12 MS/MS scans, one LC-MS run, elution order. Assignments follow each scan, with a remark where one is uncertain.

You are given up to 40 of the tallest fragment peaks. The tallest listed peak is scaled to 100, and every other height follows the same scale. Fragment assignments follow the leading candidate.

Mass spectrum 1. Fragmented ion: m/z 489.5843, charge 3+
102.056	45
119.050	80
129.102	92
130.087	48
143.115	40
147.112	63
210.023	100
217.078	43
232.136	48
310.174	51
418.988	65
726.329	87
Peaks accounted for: y1 +K at 147.112, y2 +Y at 310.174, y6 at 726.329, y1-H2O at 129.102, y1-NH3 at 130.087, immonium E at 102.056
Rank 1: KVAEAELTDEAYK, 90%
Modified residues: none | Mass error: +0.7 ppm

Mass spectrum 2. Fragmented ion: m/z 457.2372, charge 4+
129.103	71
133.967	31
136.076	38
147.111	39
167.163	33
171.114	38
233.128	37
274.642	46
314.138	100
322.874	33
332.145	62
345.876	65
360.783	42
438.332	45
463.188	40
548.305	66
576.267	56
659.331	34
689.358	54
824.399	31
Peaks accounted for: y1 +K at 147.111, y5 at 548.305, b3 +GHH at 332.145, b4 +M at 463.188, b5 +I at 576.267, b6 +L at 689.358, y1-H2O at 129.103, y6-H2O at 659.331, b3-H2O at 314.138, immonium Y at 136.076
Rank 1: GHHMILVTPYEGDKTK, 90%
Modified residues: none | Mass error: +0.2 ppm

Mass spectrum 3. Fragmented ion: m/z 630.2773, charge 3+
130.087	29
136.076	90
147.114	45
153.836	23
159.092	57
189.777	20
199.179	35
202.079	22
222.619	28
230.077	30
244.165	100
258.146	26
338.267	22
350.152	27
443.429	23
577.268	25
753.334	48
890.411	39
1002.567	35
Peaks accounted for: y1 +K at 147.114, y2 +P at 244.165, y7 at 753.334, y8 +H at 890.411, b2 +ND at 230.077, y1-NH3 at 130.087, a2 at 202.079, internal YW at 350.152, immonium Y at 136.076, immonium W at 159.092
Rank 1: NDTGYWYVHSDGSYPK, 90%
Modified residues: none | Mass error: +1.9 ppm

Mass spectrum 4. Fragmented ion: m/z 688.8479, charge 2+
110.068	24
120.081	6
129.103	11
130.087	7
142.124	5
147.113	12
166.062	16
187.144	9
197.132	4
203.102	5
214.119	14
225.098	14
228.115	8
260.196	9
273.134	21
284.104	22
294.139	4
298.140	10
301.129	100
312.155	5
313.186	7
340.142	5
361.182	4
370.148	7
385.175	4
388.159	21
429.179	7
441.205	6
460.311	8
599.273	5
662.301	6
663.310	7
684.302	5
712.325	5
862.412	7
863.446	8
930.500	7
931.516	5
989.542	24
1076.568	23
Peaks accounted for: y1 +K at 147.113, y2 +L at 260.196, y4 +SL at 460.311, y9 at 989.542, y10 +S at 1076.568, b2 +YH at 301.129, b3 +S at 388.159, y1-H2O at 129.103, y1-NH3 at 130.087, b3-H2O at 370.148, a2 at 273.134, internal HS at 225.098, internal PAE at 298.140, internal PAEM at 429.179
Rank 1: YHSPAEMTSLLK, 90%
Modified residues: none | Mass error: +0.5 ppm

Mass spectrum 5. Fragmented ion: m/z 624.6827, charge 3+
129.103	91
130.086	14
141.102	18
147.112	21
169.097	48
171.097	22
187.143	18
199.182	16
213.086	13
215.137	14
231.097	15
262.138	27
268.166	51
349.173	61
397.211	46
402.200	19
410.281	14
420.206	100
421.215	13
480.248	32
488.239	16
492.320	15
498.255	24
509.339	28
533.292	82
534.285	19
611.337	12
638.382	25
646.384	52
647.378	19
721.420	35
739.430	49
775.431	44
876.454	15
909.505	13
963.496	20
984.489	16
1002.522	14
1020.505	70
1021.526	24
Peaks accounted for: y1 +K at 147.112, y2 +D at 262.138, y3 +S at 349.173, y4 +A at 420.206, y5 +I at 533.292, y6 +I at 646.384, y7 +E at 775.431, y8 +T at 876.454, y9 +S at 963.496, y10 +G at 1020.505, b4 at 410.281, b5 +V at 509.339, b6 +E at 638.382, b7 +T at 739.430, y1-H2O at 129.103, y1-NH3 at 130.086, y4-H2O at 402.200, y10-H2O at 1002.522, b5-NH3 at 492.320, b7-H2O at 721.420, internal PA-CO at 141.102, internal PA at 169.097, internal TL-CO at 187.143, internal ET-H2O at 213.086, internal TL at 215.137, internal ET at 231.097, internal PAV at 268.166, internal PAVET at 498.255, internal PAVETL at 611.337
Rank 1: KLPAVETLGSTEIIASDK, 99%
Modified residues: none | Mass error: +0.6 ppm

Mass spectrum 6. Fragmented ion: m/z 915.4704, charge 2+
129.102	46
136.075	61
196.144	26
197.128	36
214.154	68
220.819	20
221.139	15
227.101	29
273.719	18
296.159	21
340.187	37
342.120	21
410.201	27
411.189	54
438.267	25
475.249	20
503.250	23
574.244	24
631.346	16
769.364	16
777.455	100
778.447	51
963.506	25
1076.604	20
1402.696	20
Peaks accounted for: y3 +YKK at 438.267, y6 +PEI at 777.455, y8 +AD at 963.506, y9 +L at 1076.604, y1-H2O at 129.102, b3-NH3 at 296.159, b4-H2O at 410.201, b4-NH3 at 411.189, b5-NH3 at 574.244, a2 at 214.154, internal PE at 227.101, internal PEI at 340.187, internal PEIY at 503.250, internal PEIYK at 631.346, immonium Y at 136.075
Rank 1: QLADYYLADPEIYKK, 90%
Modified residues: none | Mass error: +0.8 ppm

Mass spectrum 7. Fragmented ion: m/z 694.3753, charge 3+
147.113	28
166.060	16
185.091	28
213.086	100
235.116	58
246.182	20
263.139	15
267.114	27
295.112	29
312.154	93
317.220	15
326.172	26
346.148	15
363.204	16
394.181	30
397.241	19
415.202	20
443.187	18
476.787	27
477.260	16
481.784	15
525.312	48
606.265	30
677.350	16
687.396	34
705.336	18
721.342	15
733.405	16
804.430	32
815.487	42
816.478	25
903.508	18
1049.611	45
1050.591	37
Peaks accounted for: y1 +K at 147.113, y2 +V at 246.182, y3 +A at 317.220, y8++ at 476.787, y9 +P at 1049.611, y9++ at 525.312, b3 +IPD at 326.172, internal VMY at 394.181, internal PDVMY at 606.265, internal PDVMYV at 705.336, internal PHKEQI at 733.405
Rank 1: IPDVMYVVDPHKEQIAVK, 90%
Modified residues: none | Mass error: +0.7 ppm

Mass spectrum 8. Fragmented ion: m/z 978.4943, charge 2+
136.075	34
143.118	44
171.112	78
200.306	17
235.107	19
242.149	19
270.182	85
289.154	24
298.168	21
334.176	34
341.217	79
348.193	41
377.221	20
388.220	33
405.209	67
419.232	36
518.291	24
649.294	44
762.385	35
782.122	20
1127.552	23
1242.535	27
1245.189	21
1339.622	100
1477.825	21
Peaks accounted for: y5 at 649.294, y6 +L at 762.385, y9 +TTY at 1127.552, y11 +PD at 1339.622, b2 +AV at 171.112, b3 +V at 270.182, b4 +A at 341.217, a2 at 143.118, internal AY at 235.107, internal VAY at 334.176, internal AYL at 348.193, immonium Y at 136.075
Rank 1: AVVAYLPDTTYLNEQMK, 90%
Modified residues: none | Mass error: +1.5 ppm

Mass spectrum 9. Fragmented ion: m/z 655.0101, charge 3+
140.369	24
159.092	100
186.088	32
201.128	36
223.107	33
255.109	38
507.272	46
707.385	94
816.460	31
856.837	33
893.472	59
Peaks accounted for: y5 at 507.272, y7 +SI at 707.385, y8 +W at 893.472, b2 +GQ at 186.088, b3-H2O at 255.109, immonium W at 159.092
Rank 1: GQSLTVGAGDLAWSISATTK, 60%

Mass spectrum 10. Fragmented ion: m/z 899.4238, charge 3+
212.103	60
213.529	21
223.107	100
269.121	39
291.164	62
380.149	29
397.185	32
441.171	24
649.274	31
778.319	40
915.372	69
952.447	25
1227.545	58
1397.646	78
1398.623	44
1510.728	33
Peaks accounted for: y3 +GSK at 291.164, y6 +NED at 649.274, y7 +E at 778.319, y8 +H at 915.372, y11 +AQL at 1227.545, y13 +GL at 1397.646, y14 +I at 1510.728, a2 at 223.107, internal PN at 212.103, internal PNG at 269.121
Rank 1: SYPNGQFASSFIGLAQLHENEDGSK, 90%
Modified residues: none | Mass error: -0.7 ppm

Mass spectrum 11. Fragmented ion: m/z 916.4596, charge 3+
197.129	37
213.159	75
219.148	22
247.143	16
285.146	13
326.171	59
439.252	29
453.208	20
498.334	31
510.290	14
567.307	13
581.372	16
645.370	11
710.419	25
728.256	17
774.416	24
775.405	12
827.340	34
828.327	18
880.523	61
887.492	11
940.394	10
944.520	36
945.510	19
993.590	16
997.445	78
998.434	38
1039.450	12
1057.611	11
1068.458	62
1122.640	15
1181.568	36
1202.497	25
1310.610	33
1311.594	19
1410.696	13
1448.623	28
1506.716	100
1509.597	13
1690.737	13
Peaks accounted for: y4 at 498.334, y5 +M[Oxidation] at 645.370, y6 +E at 774.416, y7 +L at 887.492, y8 +G at 944.520, y9 +L at 1057.611, b2 +VF at 247.143, b13 at 1448.623, b15 +IE at 1690.737, y5-CH4SO at 581.372, y6-CH4SO at 710.419, y8-CH4SO at 880.523, y10-CH4SO at 1122.640, a2 at 219.148
Rank 1: VFYDAVLHDSADDIELGLEM[Oxidation]PLLR, 90%
Modified residues: oxidation on M20 | Mass error: +1.7 ppm

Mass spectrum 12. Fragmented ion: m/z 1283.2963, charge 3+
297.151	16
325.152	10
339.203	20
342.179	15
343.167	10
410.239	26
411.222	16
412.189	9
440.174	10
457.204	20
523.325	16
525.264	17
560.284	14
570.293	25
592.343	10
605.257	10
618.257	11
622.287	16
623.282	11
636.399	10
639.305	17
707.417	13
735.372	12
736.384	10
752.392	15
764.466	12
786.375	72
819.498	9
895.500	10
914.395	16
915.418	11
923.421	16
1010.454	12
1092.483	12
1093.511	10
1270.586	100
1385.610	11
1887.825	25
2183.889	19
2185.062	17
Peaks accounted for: y5 at 560.284, y7 +PE at 786.375, y8 +H at 923.421, y9 +S at 1010.454, y11 +PY at 1270.586, y12 +D at 1385.610, y16 at 1887.825, y19++ +PQA at 1092.483, b3 +DLN at 343.167, b4 +N at 457.204, b5 +L at 570.293, b3-H2O at 325.152, b4-NH3 at 440.174, b6-H2O at 639.305, b7-H2O at 752.392, internal LPQ at 339.203, internal LNN at 342.179, internal PQLA at 410.239, internal PQLAL at 523.325
Rank 1: DLNNLSLPQLALLAGMPQAPNQYDPYSHPEAAQDR, 90%
Modified residues: none | Mass error: +0.9 ppm

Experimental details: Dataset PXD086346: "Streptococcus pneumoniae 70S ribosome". The sample was taken from Streptococcus pneumoniae TIGR4. Purified 70S ribosomes were lysed in LDS buffer with nuclease. 20 µg of protein was run partway into a 10% Bis-Tris gel and Coomassie stained. Each lane was cut into three slices and digested with trypsin. LC-MS/MS on a Q Exactive HF. Recorded for this sample: strain: TIGR4; material: purified 70S ribosome; genotype: wild type; extract: in-gel trypsin digest, three gel slices. Peptides were produced with trypsin as the protease. Spectrometer: Q Exactive HF.